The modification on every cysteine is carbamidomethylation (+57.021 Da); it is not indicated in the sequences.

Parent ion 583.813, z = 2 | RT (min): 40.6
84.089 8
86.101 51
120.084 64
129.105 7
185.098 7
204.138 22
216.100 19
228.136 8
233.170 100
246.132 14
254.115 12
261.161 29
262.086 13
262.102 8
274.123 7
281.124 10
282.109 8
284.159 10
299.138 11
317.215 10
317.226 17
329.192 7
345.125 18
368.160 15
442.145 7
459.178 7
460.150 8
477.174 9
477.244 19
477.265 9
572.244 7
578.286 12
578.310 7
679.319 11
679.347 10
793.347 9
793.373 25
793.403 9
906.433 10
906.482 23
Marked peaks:
y2 +GK: 204.138
y3 +I: 317.215
y4 +C: 477.244
y5 +T: 578.286
y6 +T: 679.347
y7 +N: 793.373
y8 +I: 906.482
b2 +LF: 261.161
y1-H2O: 129.105
a2: 233.170
internal-NTTC: 477.174
Possible identities:
* LFINTTCIGK (0.99)
PTMs: only the fixed ones
Molecular formula: C52H87N13O15S
Calculated monoisotopic mass: 1165.6165 Da
Bonds covered: 7 of 9
Order not fixed by the main ion series: L1-F2, G9-K10

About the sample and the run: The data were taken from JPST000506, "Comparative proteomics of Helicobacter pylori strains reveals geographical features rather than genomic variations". Recorded for this sample: organism: Helicobacter pylori. Proteins were digested with trypsin.